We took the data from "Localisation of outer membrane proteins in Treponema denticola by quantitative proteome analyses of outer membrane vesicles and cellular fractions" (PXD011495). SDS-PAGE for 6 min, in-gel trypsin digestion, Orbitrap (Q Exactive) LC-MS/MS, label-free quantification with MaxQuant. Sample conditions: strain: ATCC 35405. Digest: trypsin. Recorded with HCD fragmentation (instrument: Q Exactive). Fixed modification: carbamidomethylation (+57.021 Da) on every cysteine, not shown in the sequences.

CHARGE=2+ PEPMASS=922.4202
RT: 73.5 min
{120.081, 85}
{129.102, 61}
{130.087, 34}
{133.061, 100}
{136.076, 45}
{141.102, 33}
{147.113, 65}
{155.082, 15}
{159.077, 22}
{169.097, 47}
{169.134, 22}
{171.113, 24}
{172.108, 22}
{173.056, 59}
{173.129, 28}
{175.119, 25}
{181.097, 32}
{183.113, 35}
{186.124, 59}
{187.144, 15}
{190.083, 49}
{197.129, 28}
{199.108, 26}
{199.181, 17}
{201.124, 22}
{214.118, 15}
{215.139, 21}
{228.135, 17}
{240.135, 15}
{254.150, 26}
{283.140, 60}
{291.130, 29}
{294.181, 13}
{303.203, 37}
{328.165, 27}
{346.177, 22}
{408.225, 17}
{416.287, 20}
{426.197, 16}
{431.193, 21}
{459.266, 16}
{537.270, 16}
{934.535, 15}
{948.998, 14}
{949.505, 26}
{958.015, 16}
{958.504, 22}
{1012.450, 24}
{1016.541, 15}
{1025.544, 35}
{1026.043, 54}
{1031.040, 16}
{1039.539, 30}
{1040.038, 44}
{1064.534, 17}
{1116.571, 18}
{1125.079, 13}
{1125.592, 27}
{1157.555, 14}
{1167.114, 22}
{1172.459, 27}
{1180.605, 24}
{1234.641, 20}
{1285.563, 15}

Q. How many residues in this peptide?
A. Residues: 15.

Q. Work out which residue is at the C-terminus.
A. Lysine [K].

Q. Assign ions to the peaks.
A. 147.113 [y1] | 294.181 [y2] | 408.225 [y3] | 537.270 [y4] | 1012.450 [y8] | 1172.459 [y9] | 1285.563 [y10] | 214.118 [b2] | 129.102 [y1-18] | 130.087 [y1-17] | 186.124 [a2] | 120.081 [immonium F]

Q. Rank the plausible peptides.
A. NVPTFLCSECVENFK (99%)